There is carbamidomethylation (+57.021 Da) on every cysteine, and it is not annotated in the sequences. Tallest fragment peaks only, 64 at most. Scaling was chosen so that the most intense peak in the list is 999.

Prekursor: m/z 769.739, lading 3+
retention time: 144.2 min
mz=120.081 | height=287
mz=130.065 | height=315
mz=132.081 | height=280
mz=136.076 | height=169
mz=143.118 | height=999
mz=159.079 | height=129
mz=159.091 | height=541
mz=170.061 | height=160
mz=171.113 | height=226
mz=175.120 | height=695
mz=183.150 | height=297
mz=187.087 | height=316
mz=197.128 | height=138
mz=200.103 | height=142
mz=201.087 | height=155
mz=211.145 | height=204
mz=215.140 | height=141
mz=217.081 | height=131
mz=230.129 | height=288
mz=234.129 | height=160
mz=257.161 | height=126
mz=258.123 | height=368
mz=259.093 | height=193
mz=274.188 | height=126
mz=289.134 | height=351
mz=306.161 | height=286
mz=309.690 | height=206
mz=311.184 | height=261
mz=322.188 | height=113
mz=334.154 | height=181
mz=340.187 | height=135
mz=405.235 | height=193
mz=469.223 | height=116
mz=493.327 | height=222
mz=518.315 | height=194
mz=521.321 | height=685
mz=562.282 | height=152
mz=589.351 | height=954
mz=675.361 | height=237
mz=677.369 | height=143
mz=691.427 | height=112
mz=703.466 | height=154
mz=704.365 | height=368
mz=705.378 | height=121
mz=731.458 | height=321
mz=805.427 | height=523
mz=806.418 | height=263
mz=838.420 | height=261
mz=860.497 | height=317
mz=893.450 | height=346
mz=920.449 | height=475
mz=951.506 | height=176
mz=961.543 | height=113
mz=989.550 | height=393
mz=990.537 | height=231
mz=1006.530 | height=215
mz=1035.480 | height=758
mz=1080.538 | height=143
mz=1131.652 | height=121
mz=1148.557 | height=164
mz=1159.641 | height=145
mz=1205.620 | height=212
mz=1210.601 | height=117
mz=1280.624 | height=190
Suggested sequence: AVPGRPLPIEELDDTDALMVR (99%)
Elemental formula: C100H167N27O33S
Theoretical neutral mass: 2306.1940 Da
Matched intensity: 39%
Bonds covered: 10 of 20
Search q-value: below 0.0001
Taxon: Proteus mirabilis
Order taken from the database: A1-V2, P3-L7, P8-E11, T15-D16, L18-M19
Explained peaks: 143.118 is a2; 589.351 is y5; 1035.480 is y9; 175.120 is y1; 521.321 is internal PGRPL; 805.427 is y7; 920.449 is y8; 311.184 is internal PGR; 171.113 is b2; 518.315 is y4; 1148.557 is y10; 1159.641 is b11; 340.187 is internal PIE; 274.188 is y2; 257.161 is y2-NH3; 1131.652 is a11; 691.427 is b7

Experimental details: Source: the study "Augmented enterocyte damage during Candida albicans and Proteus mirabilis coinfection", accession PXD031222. Organisms in this study: Candida albicans and Proteus mirabilis HI4320. Experimental condition: strain: HI4320; medium: KBM cell culture medium; treatment: none (unconditioned medium); time: 5 h. Digestion was done with trypsin. Spectra were acquired on Q Exactive HF.